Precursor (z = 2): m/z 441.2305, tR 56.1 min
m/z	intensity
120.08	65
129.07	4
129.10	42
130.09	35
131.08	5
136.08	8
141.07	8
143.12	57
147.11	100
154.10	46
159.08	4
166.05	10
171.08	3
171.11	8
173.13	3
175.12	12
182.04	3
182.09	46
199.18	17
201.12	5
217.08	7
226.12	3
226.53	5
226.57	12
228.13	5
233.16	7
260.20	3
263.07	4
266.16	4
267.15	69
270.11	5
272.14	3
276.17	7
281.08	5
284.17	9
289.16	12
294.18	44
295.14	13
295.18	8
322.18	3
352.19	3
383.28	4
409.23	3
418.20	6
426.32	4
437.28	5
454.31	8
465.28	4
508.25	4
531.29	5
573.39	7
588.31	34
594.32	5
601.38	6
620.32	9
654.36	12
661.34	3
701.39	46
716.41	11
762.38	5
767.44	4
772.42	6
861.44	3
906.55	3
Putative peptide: RLLAFDM(+15.99)
Est. probability: 50%
Fragment assignments:
immonium F: 120.08
y1: 166.05
y2-CH4SO: 217.08
y2-H2O: 263.07
y2: 281.08
b3: 383.28
prec-CH4SO 2+: 409.23
a4: 426.32
b4-NH3: 437.28
b4: 454.31
a5: 573.39
b5: 601.38
b6: 716.41

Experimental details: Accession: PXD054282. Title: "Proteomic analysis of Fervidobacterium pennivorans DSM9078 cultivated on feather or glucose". Derived from Fervidobacterium pennivorans DSM 9078. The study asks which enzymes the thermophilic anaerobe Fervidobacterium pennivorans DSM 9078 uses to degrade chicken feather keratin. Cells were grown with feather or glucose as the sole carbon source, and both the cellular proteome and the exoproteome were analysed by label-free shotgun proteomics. Recorded for this sample: strain: DSM 9078; genome: CP003260. Proteolysis: trypsin. Spectra were acquired on Orbitrap Exploris 480.